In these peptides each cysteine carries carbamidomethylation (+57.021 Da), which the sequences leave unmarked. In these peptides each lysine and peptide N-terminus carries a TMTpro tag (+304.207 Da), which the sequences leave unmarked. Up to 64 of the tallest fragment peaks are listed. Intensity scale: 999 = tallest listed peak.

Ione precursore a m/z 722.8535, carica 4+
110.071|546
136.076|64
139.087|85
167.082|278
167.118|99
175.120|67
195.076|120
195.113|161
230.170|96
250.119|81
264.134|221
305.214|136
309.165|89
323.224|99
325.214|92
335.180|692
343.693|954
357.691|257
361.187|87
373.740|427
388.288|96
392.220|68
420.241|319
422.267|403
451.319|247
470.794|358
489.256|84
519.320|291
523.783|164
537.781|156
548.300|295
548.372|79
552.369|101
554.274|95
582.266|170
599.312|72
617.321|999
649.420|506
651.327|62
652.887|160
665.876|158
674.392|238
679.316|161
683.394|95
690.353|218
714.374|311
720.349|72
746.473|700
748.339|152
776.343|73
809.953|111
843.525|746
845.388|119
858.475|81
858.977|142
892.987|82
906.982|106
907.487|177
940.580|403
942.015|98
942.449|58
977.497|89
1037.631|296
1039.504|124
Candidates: {"DQS[Phospho]PPPS[Phospho]PPPSYHPPPPPTK": "98%"}
Calculated monoisotopic mass: 2887.3844 Da
Mass error: +0.2 ppm
From protein: NHS-like protein 3 (NHSL3, Q9P206)
Precursor neutral mass: 2887.385 Da
Peak identities: imm(H) = 110.07; imm(Y) = 136.08; internal PP-28 = 167.12; internal PP = 195.11; cleaved tag = 305.21; y3^2+ = 325.21; y4^2+ = 373.74; b1 = 420.24; y5^2+ = 422.27; y1 = 451.32; y6^2+ = 470.79; y7^2+ = 519.32; b2 = 548.30; y2 = 552.37; internal PPSYH = 582.27; b3-98 = 617.32; y3 = 649.42; internal PPPSYH = 679.32; b4-98 = 714.37; y4 = 746.47; y12^2+ = 809.95; y5 = 843.53; y13^2+ = 858.48; y13^2+ iso1 = 858.98; y14-98^2+ = 892.99; y6 = 940.58; y7 = 1037.63

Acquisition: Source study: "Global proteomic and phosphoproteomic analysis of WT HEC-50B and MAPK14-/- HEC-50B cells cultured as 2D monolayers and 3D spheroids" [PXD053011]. The sample analysed here came from Homo sapiens. Sample conditions: strain: HEC-50B; material: cells; time: 12 days culture; extract: phosphopeptides (Fe-NTA enrichment); mixed conditions: wild type and MAPK14 knockout, 2D monolayer and 3D spheroid; fraction: 2. Digestion protease: trypsin. For these measurements the instrument was Orbitrap Exploris 480 and fragmentation was done by HCD.